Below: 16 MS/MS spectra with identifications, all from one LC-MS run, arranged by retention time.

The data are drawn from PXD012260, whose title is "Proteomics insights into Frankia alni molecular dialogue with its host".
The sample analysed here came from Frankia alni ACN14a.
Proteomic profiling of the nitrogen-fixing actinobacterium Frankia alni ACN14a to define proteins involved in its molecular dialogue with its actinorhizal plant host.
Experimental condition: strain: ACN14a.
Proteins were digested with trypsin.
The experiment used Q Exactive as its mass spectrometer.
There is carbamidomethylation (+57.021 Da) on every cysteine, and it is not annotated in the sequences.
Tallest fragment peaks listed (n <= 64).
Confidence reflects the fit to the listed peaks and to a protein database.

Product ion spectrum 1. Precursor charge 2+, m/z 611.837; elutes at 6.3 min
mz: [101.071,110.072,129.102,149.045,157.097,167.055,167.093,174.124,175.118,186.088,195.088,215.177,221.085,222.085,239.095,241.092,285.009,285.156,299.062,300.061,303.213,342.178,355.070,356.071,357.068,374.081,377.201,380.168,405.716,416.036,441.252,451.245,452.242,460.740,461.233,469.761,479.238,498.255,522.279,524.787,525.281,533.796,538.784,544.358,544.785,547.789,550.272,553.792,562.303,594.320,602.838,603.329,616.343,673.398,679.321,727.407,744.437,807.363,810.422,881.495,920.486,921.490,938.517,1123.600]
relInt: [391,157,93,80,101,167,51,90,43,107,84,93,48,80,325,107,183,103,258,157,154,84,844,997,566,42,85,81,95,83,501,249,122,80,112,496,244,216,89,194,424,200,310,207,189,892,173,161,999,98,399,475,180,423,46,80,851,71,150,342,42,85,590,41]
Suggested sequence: VGQGHAEQLRK
Match probability: 99%
Matched intensity: 60% | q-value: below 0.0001 | Protein's organism: Frankia alni
Peaks accounted for: 303.213 y2; 544.358 y4; 673.398 y5; 744.437 y6; 881.495 y7; 441.252 y7^2+; 938.517 y8; 469.761 y8^2+; 533.796 y9^2+; 1123.600 y10; 562.303 y10^2+; 157.097 b2; 285.156 b3; 342.178 b4; 479.238 b5; 550.272 b6; 679.321 b7; 807.363 b8; 460.740 b9^2+; 538.784 b10^2+; 727.407 y6-NH3; 921.490 y8-NH3; 524.787 y9-H2O^2+; 525.281 y9-NH3^2+; 553.792 y10-NH3^2+; 461.233 b5-H2O; 129.102 a2; 451.245 a5; 522.279 a6; 602.838 prec-H2O^2+; 603.329 prec-NH3^2+; 167.093 int GH-CO; 186.088 int GQ; 195.088 int GH; 380.168 int GQGH; 101.071 immonium Q; 110.072 immonium H

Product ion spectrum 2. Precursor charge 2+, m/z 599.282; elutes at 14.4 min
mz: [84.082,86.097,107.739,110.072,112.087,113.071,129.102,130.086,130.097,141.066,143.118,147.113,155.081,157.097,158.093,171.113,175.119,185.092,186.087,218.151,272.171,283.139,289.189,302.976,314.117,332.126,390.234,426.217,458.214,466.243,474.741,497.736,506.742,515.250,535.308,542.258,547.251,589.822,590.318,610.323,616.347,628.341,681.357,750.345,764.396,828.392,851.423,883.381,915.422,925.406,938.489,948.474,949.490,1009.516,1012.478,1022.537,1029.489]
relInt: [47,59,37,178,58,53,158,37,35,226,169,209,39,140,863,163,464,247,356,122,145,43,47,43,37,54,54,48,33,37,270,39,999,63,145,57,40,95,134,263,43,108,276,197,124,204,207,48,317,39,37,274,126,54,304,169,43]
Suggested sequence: NAPSM(ox)AGYTAAK
Match probability: 99%
Matched intensity: 66% | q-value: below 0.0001 | Protein's organism: Frankia alni
Peaks accounted for: 147.113 y1; 218.151 y2; 289.189 y3; 390.234 y4; 610.323 y6; 681.357 y7; 828.392 y8; 915.422 y9; 458.214 y9^2+; 1012.478 y10; 506.742 y10^2+; 542.258 y11^2+; 186.087 b2; 283.139 b3; 129.102 y1-H2O; 130.086 y1-NH3; 764.396 y8-CH4SO; 851.423 y9-CH4SO; 426.217 y9-CH4SO^2+; 948.474 y10-CH4SO; 474.741 y10-CH4SO^2+; 497.736 y10-H2O^2+; 158.093 a2; 157.097 int PS-CO; 185.092 int PS; 314.117 int PSM(ox)-H2O; 332.126 int PSM(ox); 84.082 immonium K-NH3

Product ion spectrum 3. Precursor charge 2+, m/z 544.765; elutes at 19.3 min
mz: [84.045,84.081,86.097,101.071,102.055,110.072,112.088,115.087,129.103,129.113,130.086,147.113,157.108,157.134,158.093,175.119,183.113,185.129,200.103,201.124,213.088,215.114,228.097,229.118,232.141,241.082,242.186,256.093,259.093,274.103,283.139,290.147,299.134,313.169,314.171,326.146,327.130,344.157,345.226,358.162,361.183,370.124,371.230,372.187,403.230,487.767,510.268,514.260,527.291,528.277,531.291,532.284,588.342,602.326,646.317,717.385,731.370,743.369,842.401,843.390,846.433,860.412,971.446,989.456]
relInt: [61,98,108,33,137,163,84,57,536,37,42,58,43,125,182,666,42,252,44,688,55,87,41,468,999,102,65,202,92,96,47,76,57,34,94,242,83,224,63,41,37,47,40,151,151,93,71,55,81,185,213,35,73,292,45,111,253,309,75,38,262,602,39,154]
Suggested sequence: VEEEAQLDR
Match probability: 99%
Matched intensity: 47% | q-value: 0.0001 | Protein's organism: Frankia alni
Peaks accounted for: 175.119 y1; 290.147 y2; 403.230 y3; 531.291 y4; 602.326 y5; 731.370 y6; 860.412 y7; 989.456 y8; 229.118 b2; 358.162 b3; 157.108 y1-H2O; 158.093 y1-NH3; 514.260 y4-NH3; 842.401 y7-H2O; 843.390 y7-NH3; 971.446 y8-H2O; 201.124 a2; 200.103 int AQ; 241.082 int EE-H2O; 259.093 int EE; 84.045 immonium E-H2O; 86.097 immonium L/I; 101.071 immonium Q; 102.055 immonium E; 112.088 immonium R-NH3; 129.113 immonium R

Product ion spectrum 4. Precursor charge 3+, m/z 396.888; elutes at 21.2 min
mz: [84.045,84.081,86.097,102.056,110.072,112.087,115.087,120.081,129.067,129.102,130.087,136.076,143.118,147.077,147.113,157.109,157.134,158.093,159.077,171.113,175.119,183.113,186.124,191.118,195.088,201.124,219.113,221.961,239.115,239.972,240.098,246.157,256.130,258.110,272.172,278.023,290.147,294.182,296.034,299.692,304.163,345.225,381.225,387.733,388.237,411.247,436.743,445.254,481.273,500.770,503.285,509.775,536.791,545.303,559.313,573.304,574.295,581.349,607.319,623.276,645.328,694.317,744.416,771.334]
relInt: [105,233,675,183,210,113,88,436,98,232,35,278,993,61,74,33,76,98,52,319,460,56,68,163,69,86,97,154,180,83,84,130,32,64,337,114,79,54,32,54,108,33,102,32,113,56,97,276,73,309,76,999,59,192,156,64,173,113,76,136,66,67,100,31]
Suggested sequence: AVEQYGLRPR
Match probability: 99%
Matched intensity: 58% | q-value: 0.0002 | Protein's organism: Frankia alni
Peaks accounted for: 175.119 y1; 272.172 y2; 299.692 y5^2+; 381.225 y6^2+; 445.254 y7^2+; 509.775 y8^2+; 559.313 y9^2+; 171.113 b2; 157.109 y1-H2O; 158.093 y1-NH3; 411.247 y3-NH3; 581.349 y5-NH3; 744.416 y6-NH3; 436.743 y7-NH3^2+; 500.770 y8-H2O^2+; 143.118 a2; 240.098 int EQ-H2O; 258.110 int EQ; 84.045 immonium E-H2O; 86.097 immonium L/I; 102.056 immonium E; 112.087 immonium R-NH3; 136.076 immonium Y

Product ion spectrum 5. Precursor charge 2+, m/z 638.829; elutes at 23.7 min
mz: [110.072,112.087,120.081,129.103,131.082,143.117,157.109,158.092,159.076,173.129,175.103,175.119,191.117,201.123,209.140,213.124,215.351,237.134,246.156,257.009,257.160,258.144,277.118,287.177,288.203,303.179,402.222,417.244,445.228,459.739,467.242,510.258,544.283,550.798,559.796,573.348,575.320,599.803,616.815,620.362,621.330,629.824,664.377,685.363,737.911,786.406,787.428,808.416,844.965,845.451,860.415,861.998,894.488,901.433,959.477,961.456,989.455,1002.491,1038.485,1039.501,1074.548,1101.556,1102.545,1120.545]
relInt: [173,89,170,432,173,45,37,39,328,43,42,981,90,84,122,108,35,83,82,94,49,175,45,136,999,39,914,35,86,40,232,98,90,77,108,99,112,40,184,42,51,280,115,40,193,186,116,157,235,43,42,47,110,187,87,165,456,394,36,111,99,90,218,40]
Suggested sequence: SAVTDTERELR
Match probability: 99%
Matched intensity: 62% | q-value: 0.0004 | Protein's organism: Frankia alni
Peaks accounted for: 175.119 y1; 288.203 y2; 417.244 y3; 573.348 y4; 402.222 y6^2+; 459.739 y7^2+; 510.258 y8^2+; 559.796 y9^2+; 159.076 b2; 258.144 b3; 860.415 b8; 989.455 b9; 1102.545 b10; 157.109 y1-H2O; 158.092 y1-NH3; 685.363 y5-NH3; 786.406 y6-NH3; 901.433 y7-NH3; 1002.491 y8-NH3; 1101.556 y9-NH3; 131.082 a2; 961.456 a9; 1074.548 a10; 629.824 prec-H2O^2+; 173.129 int VT-CO; 201.123 int VT; 112.087 immonium R-NH3

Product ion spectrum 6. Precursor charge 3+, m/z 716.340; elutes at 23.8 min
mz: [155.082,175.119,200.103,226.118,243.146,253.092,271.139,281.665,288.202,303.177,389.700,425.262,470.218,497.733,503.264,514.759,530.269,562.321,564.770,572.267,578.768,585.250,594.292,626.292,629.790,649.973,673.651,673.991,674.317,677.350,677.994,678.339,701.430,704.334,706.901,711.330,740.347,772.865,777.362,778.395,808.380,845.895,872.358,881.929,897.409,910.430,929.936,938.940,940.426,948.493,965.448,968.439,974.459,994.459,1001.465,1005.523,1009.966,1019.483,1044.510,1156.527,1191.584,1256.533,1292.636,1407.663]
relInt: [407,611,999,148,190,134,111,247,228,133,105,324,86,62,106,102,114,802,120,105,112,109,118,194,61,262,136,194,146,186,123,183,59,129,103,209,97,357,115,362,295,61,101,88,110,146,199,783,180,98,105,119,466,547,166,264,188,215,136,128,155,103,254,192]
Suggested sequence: GAAAGGFAHDTGEGGLTDHHLR
Match probability: 99%
Matched intensity: 67% | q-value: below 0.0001 | Protein's organism: Frankia alni
Peaks accounted for: 175.119 y1; 288.202 y2; 425.262 y3; 562.321 y4; 281.665 y4^2+; 677.350 y5; 778.395 y6; 389.700 y6^2+; 948.493 y8; 1005.523 y9; 503.264 y9^2+; 1191.584 y11; 1292.636 y12; 1407.663 y13; 704.334 y13^2+; 772.865 y14^2+; 808.380 y15^2+; 910.430 y17^2+; 938.940 y18^2+; 974.459 y19^2+; 649.973 y19^3+; 1009.966 y20^2+; 673.651 y20^3+; 200.103 b3; 271.139 b4; 740.347 b9; 1256.533 b15; 929.936 y18-H2O^2+; 965.448 y19-H2O^2+; 1001.465 y20-NH3^2+; 243.146 a4; 253.092 int HD; 673.991 y20^3+ M+1

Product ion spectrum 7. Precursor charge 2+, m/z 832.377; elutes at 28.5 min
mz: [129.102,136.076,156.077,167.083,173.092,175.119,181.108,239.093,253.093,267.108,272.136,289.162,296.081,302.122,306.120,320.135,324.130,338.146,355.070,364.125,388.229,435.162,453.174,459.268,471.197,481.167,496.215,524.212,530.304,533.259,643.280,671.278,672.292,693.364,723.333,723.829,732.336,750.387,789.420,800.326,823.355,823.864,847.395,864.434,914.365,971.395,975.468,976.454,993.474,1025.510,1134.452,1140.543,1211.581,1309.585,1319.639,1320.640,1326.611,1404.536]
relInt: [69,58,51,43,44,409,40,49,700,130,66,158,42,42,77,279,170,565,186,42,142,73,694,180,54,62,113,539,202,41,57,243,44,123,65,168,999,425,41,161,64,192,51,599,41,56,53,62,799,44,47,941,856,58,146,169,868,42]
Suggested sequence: AEHDAFENGYAAVNR
Match probability: 99%
Matched intensity: 89% | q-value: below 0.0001 | Protein's organism: Frankia alni
Peaks accounted for: 175.119 y1; 289.162 y2; 388.229 y3; 459.268 y4; 530.304 y5; 693.364 y6; 750.387 y7; 864.434 y8; 993.474 y9; 1140.543 y10; 1211.581 y11; 1326.611 y12; 732.336 y13^2+; 338.146 b3; 453.174 b4; 524.212 b5; 671.278 b6; 800.326 b7; 914.365 b8; 971.395 b9; 1134.452 b10; 272.136 y2-NH3; 975.468 y9-H2O; 976.454 y9-NH3; 1309.585 y12-NH3; 723.333 y13-H2O^2+; 723.829 y13-NH3^2+; 320.135 b3-H2O; 435.162 b4-H2O; 173.092 a2; 496.215 a5; 643.280 a6; 823.864 prec-NH3^2+; 253.093 int HD; 267.108 int EH; 324.130 int HDA; 471.197 int HDAF; 136.076 immonium Y

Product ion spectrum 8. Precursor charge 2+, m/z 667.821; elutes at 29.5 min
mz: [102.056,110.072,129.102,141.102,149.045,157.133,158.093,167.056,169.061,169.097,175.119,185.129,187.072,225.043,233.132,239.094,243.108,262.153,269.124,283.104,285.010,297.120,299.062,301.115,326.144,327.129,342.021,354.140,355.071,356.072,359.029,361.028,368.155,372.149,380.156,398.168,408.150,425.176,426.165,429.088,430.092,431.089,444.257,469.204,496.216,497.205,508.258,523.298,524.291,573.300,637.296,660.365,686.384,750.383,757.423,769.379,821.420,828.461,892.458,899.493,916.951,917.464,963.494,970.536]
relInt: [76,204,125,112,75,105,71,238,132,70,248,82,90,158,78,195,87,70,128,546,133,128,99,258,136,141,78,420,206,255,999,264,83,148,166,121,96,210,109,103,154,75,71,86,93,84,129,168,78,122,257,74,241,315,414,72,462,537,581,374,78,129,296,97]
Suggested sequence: EGNAAAALEVM(ox)SR
Match probability: 99%
Matched intensity: 54% | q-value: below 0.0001 | Protein's organism: Frankia alni
Peaks accounted for: 175.119 y1; 262.153 y2; 508.258 y4; 637.296 y5; 750.383 y6; 821.420 y7; 892.458 y8; 963.494 y9; 187.072 b2; 301.115 b3; 372.149 b4; 158.093 y1-NH3; 444.257 y4-CH4SO; 573.300 y5-CH4SO; 686.384 y6-CH4SO; 757.423 y7-CH4SO; 828.461 y8-CH4SO; 899.493 y9-CH4SO; 970.536 y10-CH4SO; 169.061 b2-H2O; 283.104 b3-H2O; 354.140 b4-H2O; 425.176 b5-H2O; 426.165 b5-NH3; 496.216 b6-H2O; 497.205 b6-NH3; 102.056 a1; 243.108 int GNA

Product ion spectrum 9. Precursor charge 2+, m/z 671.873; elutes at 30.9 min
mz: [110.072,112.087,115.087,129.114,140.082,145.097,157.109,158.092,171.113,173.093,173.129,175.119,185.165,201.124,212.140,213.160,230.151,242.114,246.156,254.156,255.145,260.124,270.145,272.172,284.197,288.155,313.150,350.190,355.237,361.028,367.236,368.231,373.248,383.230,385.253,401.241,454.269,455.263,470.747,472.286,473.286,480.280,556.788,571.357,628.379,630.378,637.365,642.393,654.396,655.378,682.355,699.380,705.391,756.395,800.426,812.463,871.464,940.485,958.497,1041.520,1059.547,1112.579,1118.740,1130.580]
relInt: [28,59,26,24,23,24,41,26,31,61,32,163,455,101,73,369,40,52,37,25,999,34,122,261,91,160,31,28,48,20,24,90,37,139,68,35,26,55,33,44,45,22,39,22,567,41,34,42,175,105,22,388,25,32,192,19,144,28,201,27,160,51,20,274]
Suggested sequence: LVATSATPENIAR
Match probability: 90%
Matched intensity: 48% | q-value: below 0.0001 | Protein's organism: Frankia alni
Peaks accounted for: 175.119 y1; 246.156 y2; 473.286 y4; 699.380 y6; 350.190 y6^2+; 800.426 y7; 871.464 y8; 958.497 y9; 1059.547 y10; 1130.580 y11; 213.160 b2; 284.197 b3; 157.109 y1-H2O; 158.092 y1-NH3; 682.355 y6-NH3; 940.485 y9-H2O; 470.747 y9-H2O^2+; 1112.579 y11-H2O; 556.788 y11-H2O^2+; 367.236 b4-H2O; 454.269 b5-H2O; 185.165 a2; 145.097 int AT-CO; 171.113 int VA; 173.093 int AT; 242.114 int ATS-H2O; 260.124 int ATS; 270.145 int ATP; 112.087 immonium R-NH3; 129.114 immonium R

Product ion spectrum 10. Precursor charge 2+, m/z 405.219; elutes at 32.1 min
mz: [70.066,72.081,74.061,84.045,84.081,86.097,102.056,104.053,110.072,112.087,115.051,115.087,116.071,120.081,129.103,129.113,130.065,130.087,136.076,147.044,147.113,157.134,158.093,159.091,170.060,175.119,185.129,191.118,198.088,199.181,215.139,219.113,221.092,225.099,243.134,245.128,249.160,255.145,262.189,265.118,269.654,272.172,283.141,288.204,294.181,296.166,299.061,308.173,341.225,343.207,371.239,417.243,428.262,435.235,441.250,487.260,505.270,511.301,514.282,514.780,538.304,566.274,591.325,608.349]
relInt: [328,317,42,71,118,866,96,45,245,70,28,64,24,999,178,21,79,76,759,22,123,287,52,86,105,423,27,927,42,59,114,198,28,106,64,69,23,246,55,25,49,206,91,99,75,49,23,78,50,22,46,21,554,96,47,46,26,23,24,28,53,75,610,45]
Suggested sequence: AFYGVPR
Match probability: 99%
Matched intensity: 59% | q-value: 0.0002 | Protein's organism: Frankia alni
Peaks accounted for: 175.119 y1; 272.172 y2; 371.239 y3; 428.262 y4; 591.325 y5; 296.166 y5^2+; 219.113 b2; 158.093 y1-NH3; 255.145 y2-NH3; 191.118 a2; 221.092 int YG; 70.066 immonium P; 72.081 immonium V; 112.087 immonium R-NH3; 120.081 immonium F; 129.113 immonium R; 136.076 immonium Y

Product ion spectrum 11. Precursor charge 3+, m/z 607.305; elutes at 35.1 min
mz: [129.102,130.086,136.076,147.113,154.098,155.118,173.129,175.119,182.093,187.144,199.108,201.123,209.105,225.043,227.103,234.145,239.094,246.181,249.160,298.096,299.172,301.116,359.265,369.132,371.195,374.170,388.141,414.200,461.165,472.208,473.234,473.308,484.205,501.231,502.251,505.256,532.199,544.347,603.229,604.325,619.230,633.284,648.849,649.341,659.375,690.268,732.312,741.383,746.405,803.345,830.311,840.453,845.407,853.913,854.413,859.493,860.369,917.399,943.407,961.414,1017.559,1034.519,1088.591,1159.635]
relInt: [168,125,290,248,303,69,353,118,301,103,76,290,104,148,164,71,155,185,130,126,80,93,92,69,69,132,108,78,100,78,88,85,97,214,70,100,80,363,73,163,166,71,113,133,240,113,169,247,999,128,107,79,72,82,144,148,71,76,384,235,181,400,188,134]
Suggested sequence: LSYCHAAGTISDANLVK
Match probability: 99%
Matched intensity: 59% | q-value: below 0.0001 | Protein's organism: Frankia alni
Peaks accounted for: 147.113 y1; 246.181 y2; 359.265 y3; 473.308 y4; 544.347 y5; 659.375 y6; 746.405 y7; 859.493 y8; 1017.559 y10; 1088.591 y11; 1159.635 y12; 648.849 y13^2+; 853.913 y16^2+; 201.123 b2; 732.312 b6; 803.345 b7; 860.369 b8; 961.414 b9; 129.102 y1-H2O; 130.086 y1-NH3; 845.407 y16-NH3^2+; 943.407 b9-H2O; 472.208 b9-H2O^2+; 173.129 a2; 209.105 int HA; 298.096 int CH; 299.172 int ANL; 301.116 int DAN; 369.132 int CHA; 414.200 int DANL; 532.199 int YCHA; 136.076 immonium Y; 854.413 y16^2+ M+1

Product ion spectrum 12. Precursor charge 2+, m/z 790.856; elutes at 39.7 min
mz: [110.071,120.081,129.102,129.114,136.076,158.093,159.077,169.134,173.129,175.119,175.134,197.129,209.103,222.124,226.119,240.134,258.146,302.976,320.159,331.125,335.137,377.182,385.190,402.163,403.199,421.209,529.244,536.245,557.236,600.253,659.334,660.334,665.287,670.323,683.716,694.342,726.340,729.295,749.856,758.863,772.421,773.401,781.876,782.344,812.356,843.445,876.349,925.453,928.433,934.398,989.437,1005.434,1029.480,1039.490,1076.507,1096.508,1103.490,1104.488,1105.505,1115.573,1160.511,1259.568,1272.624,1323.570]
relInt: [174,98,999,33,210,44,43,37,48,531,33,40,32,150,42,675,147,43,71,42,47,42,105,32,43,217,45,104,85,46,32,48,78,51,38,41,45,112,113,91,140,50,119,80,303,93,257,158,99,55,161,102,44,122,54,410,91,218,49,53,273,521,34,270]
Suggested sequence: EKYGNLFEM(ox)YDR
Match probability: 99%
Matched intensity: 58% | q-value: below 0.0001 | Protein's organism: Frankia alni
Peaks accounted for: 175.119 y1; 600.253 y4; 729.295 y5; 876.349 y6; 989.437 y7; 1103.490 y8; 1160.511 y9; 1323.570 y10; 726.340 y11^2+; 258.146 b2; 421.209 b3; 158.093 y1-NH3; 536.245 y4-CH4SO; 665.287 y5-CH4SO; 812.356 y6-CH4SO; 1039.490 y8-CH4SO; 1096.508 y9-CH4SO; 1259.568 y10-CH4SO; 694.342 y11-CH4SO^2+; 240.134 b2-H2O; 403.199 b3-H2O; 758.863 prec-CH4SO^2+; 782.344 prec-NH3^2+; 335.137 int YGN; 120.081 immonium F; 129.114 immonium R; 136.076 immonium Y

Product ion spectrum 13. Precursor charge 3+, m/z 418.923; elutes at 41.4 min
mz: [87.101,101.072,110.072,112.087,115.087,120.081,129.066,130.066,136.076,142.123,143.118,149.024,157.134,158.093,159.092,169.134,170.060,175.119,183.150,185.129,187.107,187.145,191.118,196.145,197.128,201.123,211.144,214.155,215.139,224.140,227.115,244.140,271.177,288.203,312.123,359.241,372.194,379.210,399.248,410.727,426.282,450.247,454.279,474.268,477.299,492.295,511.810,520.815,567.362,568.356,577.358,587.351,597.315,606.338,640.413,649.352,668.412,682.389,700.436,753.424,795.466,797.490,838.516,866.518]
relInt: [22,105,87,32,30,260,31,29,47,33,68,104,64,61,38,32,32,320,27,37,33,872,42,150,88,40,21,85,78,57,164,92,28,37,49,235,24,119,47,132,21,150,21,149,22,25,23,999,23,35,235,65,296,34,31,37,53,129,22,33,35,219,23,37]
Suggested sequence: TLSRPLLDALR
Match probability: 99%
Matched intensity: 60% | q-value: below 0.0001 | Protein's organism: Frankia alni
Peaks accounted for: 175.119 y1; 288.203 y2; 359.241 y3; 474.268 y4; 587.351 y5; 700.436 y6; 797.490 y7; 399.248 y7^2+; 477.299 y8^2+; 520.815 y9^2+; 577.358 y10^2+; 215.139 b2; 668.412 b6; 158.093 y1-NH3; 271.177 y2-NH3; 511.810 y9-H2O^2+; 568.356 y10-H2O^2+; 197.128 b2-H2O; 187.145 a2; 640.413 a6; 157.134 int AL-CO; 183.150 int PL-CO; 185.129 int AL; 201.123 int LS; 211.144 int PL; 244.140 int SR; 454.279 int LSRP; 112.087 immonium R-NH3

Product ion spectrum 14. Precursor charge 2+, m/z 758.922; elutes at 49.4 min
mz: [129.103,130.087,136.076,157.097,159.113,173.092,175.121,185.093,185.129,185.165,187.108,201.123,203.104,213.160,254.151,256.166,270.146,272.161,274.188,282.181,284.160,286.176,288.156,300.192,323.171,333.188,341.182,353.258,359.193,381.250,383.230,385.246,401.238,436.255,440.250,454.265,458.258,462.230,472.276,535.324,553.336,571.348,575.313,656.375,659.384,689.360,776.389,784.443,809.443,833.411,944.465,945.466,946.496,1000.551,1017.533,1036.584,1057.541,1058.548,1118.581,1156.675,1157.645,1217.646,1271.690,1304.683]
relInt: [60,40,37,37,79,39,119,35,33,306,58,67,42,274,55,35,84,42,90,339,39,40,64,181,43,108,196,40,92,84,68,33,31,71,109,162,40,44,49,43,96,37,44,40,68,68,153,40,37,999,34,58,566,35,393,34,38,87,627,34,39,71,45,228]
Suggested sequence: VLSVTAIGSNLESAR
Match probability: 99%
Matched intensity: 76% | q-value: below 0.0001 | Protein's organism: Frankia alni
Peaks accounted for: 175.121 y1; 333.188 y3; 462.230 y4; 575.313 y5; 689.360 y6; 776.389 y7; 833.411 y8; 946.496 y9; 1017.533 y10; 1118.581 y11; 1217.646 y12; 1304.683 y13; 213.160 b2; 300.192 b3; 571.348 b6; 1271.690 b13; 282.181 b3-H2O; 381.250 b4-H2O; 553.336 b6-H2O; 185.165 a2; 159.113 int SV-CO; 173.092 int TA; 185.129 int AI; 187.108 int SV; 201.123 int LS; 254.151 int VTA-H2O; 270.146 int SVT-H2O; 272.161 int VTA; 286.176 int TAI; 288.156 int SVT; 359.193 int SVTA; 385.246 int VTAI; 401.238 int LSVT

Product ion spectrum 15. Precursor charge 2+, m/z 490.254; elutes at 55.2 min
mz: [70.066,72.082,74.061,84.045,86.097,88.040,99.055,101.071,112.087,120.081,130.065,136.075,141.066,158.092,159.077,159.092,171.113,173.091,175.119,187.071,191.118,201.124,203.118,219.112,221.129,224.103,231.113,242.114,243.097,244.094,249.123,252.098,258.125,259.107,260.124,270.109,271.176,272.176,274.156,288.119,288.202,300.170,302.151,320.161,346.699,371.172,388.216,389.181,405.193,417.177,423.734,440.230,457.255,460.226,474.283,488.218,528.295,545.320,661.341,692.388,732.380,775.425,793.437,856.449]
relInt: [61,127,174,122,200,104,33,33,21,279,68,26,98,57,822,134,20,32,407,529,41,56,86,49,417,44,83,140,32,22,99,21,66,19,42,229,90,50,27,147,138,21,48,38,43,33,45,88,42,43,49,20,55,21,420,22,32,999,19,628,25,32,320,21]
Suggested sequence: DATFAWLR
Match probability: 99%
Matched intensity: 85% | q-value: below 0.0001 | Protein's organism: Frankia alni
Peaks accounted for: 175.119 y1; 288.202 y2; 474.283 y3; 545.320 y4; 692.388 y5; 346.699 y5^2+; 793.437 y6; 187.071 b2; 288.119 b3; 158.092 y1-NH3; 271.176 y2-NH3; 457.255 y3-NH3; 528.295 y4-NH3; 775.425 y6-H2O; 388.216 y6-H2O^2+; 423.734 y7-H2O^2+; 270.109 b3-H2O; 417.177 b4-H2O; 488.218 b5-H2O; 88.040 a1; 159.077 a2; 260.124 a3; 173.091 int AT; 191.118 int FA-CO; 219.112 int FA; 221.129 int TF-CO; 231.113 int TF-H2O; 249.123 int TF; 258.125 int AW; 272.176 int WL-CO; 300.170 int WL; 302.151 int ATF-H2O; 320.161 int ATF; 405.193 int FAW; 74.061 immonium T; 86.097 immonium L/I; 112.087 immonium R-NH3; 120.081 immonium F; 159.092 immonium W

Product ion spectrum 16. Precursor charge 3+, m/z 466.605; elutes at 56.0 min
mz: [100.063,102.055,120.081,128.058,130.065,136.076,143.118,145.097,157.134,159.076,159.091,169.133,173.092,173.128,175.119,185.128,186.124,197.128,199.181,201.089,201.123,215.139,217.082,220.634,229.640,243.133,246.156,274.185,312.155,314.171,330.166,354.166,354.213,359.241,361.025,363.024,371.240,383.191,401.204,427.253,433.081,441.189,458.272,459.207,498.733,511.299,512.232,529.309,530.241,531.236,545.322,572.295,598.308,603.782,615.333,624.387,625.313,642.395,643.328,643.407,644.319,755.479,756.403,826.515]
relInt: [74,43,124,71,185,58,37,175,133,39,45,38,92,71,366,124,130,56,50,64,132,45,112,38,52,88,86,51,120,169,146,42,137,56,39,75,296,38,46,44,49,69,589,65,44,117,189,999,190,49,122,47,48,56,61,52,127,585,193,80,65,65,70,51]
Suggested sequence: ISELEAILASPVR
Match probability: 99%
Matched intensity: 71% | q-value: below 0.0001 | Protein's organism: Frankia alni
Peaks accounted for: 175.119 y1; 274.185 y2; 371.240 y3; 186.124 y3^2+; 458.272 y4; 229.640 y4^2+; 529.309 y5; 642.395 y6; 755.479 y7; 826.515 y8; 201.123 b2; 330.166 b3; 572.295 b5; 643.328 b6; 354.213 y3-NH3; 220.634 y4-H2O^2+; 511.299 y5-H2O; 624.387 y6-H2O; 312.155 b3-H2O; 625.313 b6-H2O; 173.128 a2; 615.333 a6; 157.134 int AI-CO; 159.076 int AS; 169.133 int PV-CO; 173.092 int EA-CO; 185.128 int AI; 197.128 int PV; 201.089 int EA; 215.139 int EL-CO; 217.082 int SE; 243.133 int EL; 314.171 int LEA; 427.253 int LEAI; 459.207 int SELE; 102.055 immonium E